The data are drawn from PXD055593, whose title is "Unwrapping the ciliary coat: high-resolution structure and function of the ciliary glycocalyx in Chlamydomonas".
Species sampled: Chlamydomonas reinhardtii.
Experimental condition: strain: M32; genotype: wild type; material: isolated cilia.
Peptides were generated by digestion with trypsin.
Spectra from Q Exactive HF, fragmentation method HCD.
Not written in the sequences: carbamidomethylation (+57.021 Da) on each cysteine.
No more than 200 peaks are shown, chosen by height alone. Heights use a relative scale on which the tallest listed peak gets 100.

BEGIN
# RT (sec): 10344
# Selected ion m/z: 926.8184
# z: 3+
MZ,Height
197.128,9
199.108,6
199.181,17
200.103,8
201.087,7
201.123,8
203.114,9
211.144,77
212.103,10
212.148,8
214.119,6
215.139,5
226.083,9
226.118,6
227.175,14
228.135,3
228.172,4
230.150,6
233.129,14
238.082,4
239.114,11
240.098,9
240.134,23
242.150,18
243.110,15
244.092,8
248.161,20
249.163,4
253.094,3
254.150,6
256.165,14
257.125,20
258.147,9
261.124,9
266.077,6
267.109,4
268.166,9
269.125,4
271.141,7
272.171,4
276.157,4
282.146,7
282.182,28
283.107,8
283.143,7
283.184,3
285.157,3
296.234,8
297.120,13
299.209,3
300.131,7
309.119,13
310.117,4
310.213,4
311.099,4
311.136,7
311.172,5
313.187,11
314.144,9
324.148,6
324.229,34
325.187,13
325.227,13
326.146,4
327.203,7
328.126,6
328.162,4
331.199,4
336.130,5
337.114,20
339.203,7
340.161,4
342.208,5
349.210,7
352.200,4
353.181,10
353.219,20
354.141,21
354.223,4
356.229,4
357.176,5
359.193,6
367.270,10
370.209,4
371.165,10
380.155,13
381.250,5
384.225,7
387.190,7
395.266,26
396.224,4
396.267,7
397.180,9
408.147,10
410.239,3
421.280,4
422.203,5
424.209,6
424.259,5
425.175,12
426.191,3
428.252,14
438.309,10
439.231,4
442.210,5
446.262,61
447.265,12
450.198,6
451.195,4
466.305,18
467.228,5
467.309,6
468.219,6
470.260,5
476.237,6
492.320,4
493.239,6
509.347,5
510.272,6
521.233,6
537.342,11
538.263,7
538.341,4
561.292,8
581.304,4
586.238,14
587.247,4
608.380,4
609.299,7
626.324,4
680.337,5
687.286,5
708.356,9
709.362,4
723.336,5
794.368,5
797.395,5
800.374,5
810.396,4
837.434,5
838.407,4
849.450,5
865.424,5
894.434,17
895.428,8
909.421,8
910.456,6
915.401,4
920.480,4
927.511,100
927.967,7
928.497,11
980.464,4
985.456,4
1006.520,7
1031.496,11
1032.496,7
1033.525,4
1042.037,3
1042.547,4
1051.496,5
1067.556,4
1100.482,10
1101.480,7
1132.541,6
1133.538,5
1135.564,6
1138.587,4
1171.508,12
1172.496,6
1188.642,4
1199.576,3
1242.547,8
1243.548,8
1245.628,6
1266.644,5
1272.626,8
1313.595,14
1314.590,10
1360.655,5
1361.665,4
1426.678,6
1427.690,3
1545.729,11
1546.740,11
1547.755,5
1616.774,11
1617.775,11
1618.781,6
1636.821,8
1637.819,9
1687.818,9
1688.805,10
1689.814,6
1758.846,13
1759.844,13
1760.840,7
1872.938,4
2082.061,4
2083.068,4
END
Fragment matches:
y2	248.161
y3	349.210
y4	446.262
y5	561.292
y6	708.356
y7	894.434
y8	1031.496
y9	1132.541
y10	1245.628
y11	1360.655
y13	1545.729
y14	1616.774
y15	1687.818
y16	1758.846
y19	2082.061
b3	314.144
b4	371.165
b5	442.210
b7	626.324
y2-H2O	230.150
y3-H2O	331.199
y4-H2O	428.252
y14-NH3^2	800.374
b3-NH3	297.120
b4-NH3	354.141
b5-NH3	425.175
b6-NH3	538.263
b7-NH3	609.299
b8-NH3	680.337
int AAG	200.103
int AAA	214.119
int AAP	240.134
int GAL	242.150
int ALA	256.165
int QGA	257.125
int AAAG	271.141
int APL	282.182
int NQG	300.131
int GALA	313.187
int PLI	324.229
int ALAA	327.203
int AAGQ	328.162
int LTH	352.200
int LAAP	353.219
int QDL	357.176
int QGAL	370.209
int APLI	395.266
int PLIAA	466.305
int DLTH	467.228
int PLIAAA	537.342
int HWFD	586.238
y2+i	249.163
int APL+i	283.184
int LAAP+i	354.223
int APLI+i	396.267
y4+i	447.265
int PLIAA+i	467.309
int PLIAAA+i	538.341
int HWFD+i	587.247
y6+i	709.362
y8+i	1032.496
y9+i	1133.538
y11+i	1361.665
y13+i	1546.740
y13+2i	1547.755
y14+i	1617.775
y14+2i	1618.781
y16+i	1759.844
y16+2i	1760.840
y19+i	2083.068
Proposed sequence: ANQGALAAPLIAAAGQDLTHWFDPTTK, almost certain
PTMs: none
Formula: C125H192N34O38
Calculated mass: 2777.4137 Da
Mass error: +7.1 ppm
Bond coverage: 19 of 26
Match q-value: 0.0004
From protein: Cytochrome b5 domain-containing protein 1 (CHLRE_09g403200v5, A0A2K3DCN8)
Taxon: Chlamydomonas reinhardtii
Observed mass: 2777.433 Da
Order not shown by the fragments: A1-Q3, L6-A7, P9-I11, G15-Q16, T26-K27